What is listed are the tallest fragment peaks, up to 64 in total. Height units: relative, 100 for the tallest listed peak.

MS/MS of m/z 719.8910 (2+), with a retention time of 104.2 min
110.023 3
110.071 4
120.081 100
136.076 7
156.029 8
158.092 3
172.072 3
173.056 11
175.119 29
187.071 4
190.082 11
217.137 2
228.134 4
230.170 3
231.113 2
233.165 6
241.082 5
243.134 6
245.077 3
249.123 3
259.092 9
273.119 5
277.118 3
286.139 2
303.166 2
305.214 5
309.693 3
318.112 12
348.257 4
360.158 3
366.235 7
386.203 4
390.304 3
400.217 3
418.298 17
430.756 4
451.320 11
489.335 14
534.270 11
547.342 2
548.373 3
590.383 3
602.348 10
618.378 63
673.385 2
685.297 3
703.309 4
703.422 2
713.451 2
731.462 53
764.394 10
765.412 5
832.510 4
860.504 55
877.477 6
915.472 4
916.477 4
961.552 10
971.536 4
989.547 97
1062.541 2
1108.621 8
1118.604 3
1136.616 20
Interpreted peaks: 120.081 (immonium F), 172.072 (y2-H2O), 173.056 (y2-NH3), 190.082 (y2), 228.134 (internal IN), 241.082 (internal EE-H2O), 243.134 (internal EL), 249.123 (internal EF-CO), 259.092 (internal EE), 277.118 (internal EF), 286.139 (y3-NH3), 303.166 (y3), 305.214 (whole tag), 390.304 (a1), 418.298 (b1), 489.335 (b2), 590.383 (a3), 618.378 (b3), 713.451 (b4-H2O), 731.462 (b4), 832.510 (a5), 860.504 (b5), 961.552 (a6), 971.536 (b6-H2O), 989.547 (b6), 1108.621 (a7), 1118.604 (b7-H2O), 1136.616 (b7)
Proposed peptide: [TMTpro]-LAELEEFING
Conf.: 99%
Other possibilities: none close
Formula: C59[13C]7H104N12[15N]2O21 | Theoretical neutral mass: 1437.7676 Da | Precursor mass error: -0.1 ppm | Explained intensity: 72% | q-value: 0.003 | Source protein: Clathrin heavy chain 1 (Cltc, P11442) | Protein positions: 1183-1192 | Species: Rattus norvegicus

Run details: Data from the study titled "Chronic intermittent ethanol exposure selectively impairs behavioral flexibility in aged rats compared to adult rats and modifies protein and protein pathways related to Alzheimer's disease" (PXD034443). Source species: Rattus norvegicus. Conditions of this sample: material: hippocampus; time: young adult (8 weeks old at start); tmt mix: ethanol gavage and water gavage rats; fraction: 22. Proteins were digested with trypsin. Acquired on Q Exactive HF.